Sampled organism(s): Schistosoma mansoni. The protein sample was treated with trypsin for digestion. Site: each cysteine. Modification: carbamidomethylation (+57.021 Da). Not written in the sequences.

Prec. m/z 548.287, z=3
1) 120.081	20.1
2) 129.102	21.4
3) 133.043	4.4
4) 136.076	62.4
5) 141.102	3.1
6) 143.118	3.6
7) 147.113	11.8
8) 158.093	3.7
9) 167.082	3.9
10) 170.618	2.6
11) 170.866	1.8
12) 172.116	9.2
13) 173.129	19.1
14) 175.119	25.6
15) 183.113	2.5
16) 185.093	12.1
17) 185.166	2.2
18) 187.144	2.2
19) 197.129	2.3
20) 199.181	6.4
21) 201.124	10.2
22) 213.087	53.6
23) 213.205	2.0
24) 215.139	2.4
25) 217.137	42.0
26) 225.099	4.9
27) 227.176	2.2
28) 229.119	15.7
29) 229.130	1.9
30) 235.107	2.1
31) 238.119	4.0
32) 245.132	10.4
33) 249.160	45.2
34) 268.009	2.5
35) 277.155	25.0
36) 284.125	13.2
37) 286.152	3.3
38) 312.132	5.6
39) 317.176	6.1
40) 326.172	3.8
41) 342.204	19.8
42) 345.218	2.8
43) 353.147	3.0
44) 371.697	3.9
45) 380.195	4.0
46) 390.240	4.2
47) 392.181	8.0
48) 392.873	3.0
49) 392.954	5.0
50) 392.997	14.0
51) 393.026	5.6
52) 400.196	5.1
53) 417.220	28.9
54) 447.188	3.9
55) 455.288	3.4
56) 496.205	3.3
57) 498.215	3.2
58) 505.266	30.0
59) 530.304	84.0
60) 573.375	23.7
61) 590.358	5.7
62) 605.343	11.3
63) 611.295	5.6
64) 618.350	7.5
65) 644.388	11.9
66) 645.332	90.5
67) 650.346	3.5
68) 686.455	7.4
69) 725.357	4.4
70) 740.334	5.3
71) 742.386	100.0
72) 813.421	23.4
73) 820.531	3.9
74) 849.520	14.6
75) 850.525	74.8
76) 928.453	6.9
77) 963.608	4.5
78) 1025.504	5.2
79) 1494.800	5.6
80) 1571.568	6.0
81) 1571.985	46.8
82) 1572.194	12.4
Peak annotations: {"y6": 742.386, "y5": 645.332, "y4": 530.304, "imm. Y": 136.076, "internal PD": 213.087, "a2": 249.160, "b4": 505.266, "y3": 417.220, "y1": 175.119, "b2": 277.155, "y7": 813.421, "internal LLD": 342.204, "internal LD": 229.119, "internal PDA": 284.125, "internal PD-CO": 185.093, "internal LD-CO": 201.124, "b5": 618.350, "y8": 928.453, "internal LL-CO": 199.181, "a5": 590.358, "y9": 1025.504, "y3-NH3": 400.196, "y6-NH3": 725.357, "b3": 390.240, "y6++": 371.697, "internal DLP": 326.172, "y1-NH3": 158.093, "internal LLDL": 455.288, "y2-NH3": 286.152, "internal PDAPD": 496.205, "internal LL": 227.176}
Possible identities:
  YLLDLPDAPDINQR [very high, 99%]
Precursor neutral mass: 1641.839 Da
Probably co-isolated: SHSWLETCIIGWR (3+, m/z 548.94): b2 225.099, b3 312.132, b5 611.295, y5 644.388, b6 740.334